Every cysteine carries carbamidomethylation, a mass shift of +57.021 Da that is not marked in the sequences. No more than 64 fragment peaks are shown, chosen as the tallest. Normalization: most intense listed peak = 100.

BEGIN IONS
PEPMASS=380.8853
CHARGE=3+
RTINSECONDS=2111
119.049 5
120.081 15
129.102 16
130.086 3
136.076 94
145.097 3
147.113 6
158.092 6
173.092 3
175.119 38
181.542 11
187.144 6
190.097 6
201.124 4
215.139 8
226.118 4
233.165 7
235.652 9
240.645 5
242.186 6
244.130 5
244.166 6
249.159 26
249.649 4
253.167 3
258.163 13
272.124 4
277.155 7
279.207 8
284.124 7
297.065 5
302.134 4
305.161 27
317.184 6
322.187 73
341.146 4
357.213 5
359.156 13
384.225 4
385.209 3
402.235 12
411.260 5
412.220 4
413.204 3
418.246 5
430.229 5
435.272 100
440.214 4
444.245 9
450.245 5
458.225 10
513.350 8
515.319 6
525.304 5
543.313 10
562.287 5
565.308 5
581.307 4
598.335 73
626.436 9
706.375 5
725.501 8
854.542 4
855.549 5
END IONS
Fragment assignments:
y1 +R	175.119
y2 +F	322.187
y3 +I	435.272
y4 +Y	598.335
b2 +LK	242.186
b3 +D	357.213
b4 +S	444.245
b5 +V	543.313
b6 +Y	706.375
y1-NH3	158.092
y2-NH3	305.161
y3-NH3	418.246
y4-NH3	581.307
b5-H2O	525.304
a5	515.319
KD internal	244.130
YI-CO internal	249.159
YI internal	277.155
DSV-H2O internal	284.124
DSV internal	302.134
KDSV internal	430.229
F immonium	120.081
Y immonium	136.076
Possible sequences:
  LKDSVYIFR: probable, 95%
Formula: C54H85N13O14
Error: +0.2 ppm
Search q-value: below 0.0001
Protein: General transcription factor 3C polypeptide 5 (GTF3C5, Q9Y5Q8)
Position in protein: 388-396
Species: Homo sapiens
Observed mass: 1139.634 Da

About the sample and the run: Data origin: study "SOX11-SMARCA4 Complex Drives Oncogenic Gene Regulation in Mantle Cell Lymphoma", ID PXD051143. Organism(s): Homo sapiens. Sample details: strain: JVM2; material: nuclear protein extract; genotype: BioID2 only (control); treatment: doxycycline 0.1 ug/mL and biotin 50 uM; time: 24 h; extract: streptavidin pull-down of biotinylated proteins. The digest was prepared with trypsin. The peptide ions were fragmented by HCD; the mass spectrometer was Orbitrap Fusion Lumos.